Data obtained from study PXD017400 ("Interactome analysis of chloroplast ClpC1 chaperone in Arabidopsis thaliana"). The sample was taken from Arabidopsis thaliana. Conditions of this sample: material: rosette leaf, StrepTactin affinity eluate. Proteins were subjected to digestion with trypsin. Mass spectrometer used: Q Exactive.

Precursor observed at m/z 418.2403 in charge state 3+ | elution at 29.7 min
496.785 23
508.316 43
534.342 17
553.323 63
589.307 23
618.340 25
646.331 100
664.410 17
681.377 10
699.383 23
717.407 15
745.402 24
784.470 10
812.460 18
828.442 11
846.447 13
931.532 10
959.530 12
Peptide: FLRGN(deam)GVTLFK
Est. probability: 0.95
Monoisotopic mass: 1251.6976 Da | Mass error: +1.2 ppm | Cleavages seen: 7 of 10 | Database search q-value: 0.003 | Precursor neutral mass: 1251.699 Da
Interpreted peaks: b6 at 646.331, y10 2+ at 553.323, y4 at 508.316, a6 at 618.340, b7 at 745.402, b5 at 589.307, y9 2+ at 496.785, y6 at 664.410, a7 at 717.407, b8 at 846.447, b9 at 959.530, b8-H2O at 828.442